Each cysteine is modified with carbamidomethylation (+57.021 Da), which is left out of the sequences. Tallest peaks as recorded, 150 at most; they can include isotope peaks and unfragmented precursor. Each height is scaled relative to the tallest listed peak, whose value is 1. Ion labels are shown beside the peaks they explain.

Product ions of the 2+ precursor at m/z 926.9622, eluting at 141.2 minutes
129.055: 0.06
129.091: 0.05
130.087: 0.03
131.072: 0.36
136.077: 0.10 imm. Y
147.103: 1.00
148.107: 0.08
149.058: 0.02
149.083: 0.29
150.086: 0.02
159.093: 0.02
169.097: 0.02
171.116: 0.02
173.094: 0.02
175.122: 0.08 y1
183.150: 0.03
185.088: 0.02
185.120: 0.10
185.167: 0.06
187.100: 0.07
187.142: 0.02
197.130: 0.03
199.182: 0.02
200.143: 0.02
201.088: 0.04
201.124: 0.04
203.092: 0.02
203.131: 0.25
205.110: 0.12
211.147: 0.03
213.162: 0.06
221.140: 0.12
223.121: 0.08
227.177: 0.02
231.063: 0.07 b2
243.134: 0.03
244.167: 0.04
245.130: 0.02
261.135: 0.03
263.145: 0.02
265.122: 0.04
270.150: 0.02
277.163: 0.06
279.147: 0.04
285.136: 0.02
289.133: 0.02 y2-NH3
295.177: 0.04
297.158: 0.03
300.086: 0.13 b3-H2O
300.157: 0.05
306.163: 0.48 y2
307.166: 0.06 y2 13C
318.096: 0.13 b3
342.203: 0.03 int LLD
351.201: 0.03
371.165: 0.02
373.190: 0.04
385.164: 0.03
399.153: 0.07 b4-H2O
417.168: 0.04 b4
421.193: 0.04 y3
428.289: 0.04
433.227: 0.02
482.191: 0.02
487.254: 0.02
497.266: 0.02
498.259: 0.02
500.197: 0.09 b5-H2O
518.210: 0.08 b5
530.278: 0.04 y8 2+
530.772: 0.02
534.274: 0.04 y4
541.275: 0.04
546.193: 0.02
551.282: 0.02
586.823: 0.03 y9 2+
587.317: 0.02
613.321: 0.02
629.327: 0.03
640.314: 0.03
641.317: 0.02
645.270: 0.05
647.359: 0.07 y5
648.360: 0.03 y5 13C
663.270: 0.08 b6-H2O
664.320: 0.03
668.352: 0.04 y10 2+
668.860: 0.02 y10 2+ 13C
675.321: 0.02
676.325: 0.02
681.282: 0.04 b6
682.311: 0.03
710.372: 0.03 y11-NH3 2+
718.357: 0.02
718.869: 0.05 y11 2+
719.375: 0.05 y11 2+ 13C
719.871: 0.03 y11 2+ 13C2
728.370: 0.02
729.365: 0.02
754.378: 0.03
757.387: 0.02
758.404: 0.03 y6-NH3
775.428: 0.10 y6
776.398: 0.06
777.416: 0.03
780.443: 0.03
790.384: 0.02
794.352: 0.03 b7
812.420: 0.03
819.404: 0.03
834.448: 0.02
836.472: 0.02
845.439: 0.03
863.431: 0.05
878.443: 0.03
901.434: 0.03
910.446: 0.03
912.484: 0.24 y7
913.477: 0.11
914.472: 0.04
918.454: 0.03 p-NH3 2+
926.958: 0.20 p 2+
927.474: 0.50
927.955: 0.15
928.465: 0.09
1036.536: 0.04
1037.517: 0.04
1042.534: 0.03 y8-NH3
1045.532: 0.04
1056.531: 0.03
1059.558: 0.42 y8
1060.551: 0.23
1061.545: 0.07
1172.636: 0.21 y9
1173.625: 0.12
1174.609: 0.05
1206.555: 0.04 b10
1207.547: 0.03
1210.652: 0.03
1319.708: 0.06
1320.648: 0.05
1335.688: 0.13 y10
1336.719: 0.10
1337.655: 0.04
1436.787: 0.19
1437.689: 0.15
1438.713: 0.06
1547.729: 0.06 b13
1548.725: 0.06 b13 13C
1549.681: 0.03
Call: DDSVTYIFHQLLDMR (secure, 99%)
PTMs: none
Elemental formula: C82H125N21O26S
Error: +14.7 ppm
Explained intensity: 33%
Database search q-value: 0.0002
Species: Homo sapiens
Neutral mass: 1851.910 Da
Residues whose order the peaks leave open: none

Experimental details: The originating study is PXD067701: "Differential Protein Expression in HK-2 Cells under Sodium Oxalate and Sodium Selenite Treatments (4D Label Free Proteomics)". Species of origin: Homo sapiens. Sample details: strain: HK-2; material: cells. The digesting enzyme was trypsin. Acquisition details: instrument Q Exactive, fragmentation HCD.